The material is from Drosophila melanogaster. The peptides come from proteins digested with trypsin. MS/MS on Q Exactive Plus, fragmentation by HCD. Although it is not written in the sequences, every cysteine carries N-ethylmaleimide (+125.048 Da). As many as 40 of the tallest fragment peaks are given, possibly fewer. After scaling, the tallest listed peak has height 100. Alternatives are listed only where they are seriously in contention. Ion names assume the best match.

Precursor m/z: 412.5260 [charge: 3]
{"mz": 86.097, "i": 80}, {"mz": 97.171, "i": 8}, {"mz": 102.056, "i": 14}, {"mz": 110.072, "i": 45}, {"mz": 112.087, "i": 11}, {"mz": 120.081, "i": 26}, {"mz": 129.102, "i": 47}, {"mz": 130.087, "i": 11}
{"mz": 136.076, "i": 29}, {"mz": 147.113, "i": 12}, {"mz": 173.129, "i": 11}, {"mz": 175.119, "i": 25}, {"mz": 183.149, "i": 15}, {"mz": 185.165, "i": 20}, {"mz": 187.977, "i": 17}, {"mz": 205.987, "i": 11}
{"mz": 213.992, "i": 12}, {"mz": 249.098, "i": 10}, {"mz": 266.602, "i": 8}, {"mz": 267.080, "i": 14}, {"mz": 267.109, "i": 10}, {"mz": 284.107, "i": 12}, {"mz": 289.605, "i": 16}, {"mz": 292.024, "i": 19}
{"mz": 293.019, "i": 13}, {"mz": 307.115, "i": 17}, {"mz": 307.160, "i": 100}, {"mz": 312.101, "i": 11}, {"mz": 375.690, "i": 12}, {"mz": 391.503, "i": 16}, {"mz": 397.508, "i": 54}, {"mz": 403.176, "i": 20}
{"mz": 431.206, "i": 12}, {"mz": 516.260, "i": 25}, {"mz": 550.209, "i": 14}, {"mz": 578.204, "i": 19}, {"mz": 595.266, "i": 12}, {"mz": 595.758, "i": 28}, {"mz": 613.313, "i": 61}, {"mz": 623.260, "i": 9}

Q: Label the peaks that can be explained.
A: y1 +R = 175.12, y2 +C = 403.18, y3 +L = 516.26, y4 +P = 613.31, y4(2+) = 307.16, y5(2+) +H = 375.69, b4 = 623.26, y6-H2O(2+) = 431.21, a4 = 595.27, EH-H2O internal = 249.10, EH internal = 267.11, imm. L/I = 86.10, imm. E = 102.06, imm. H = 110.07, imm. R-NH3 = 112.09

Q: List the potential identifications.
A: CKEHPLCR (confident, 99%)

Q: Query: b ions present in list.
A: b4.

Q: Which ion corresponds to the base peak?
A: m/z 307.160 is identified as y4(2+), representing the last 4 residues (PLCR), charge 2+.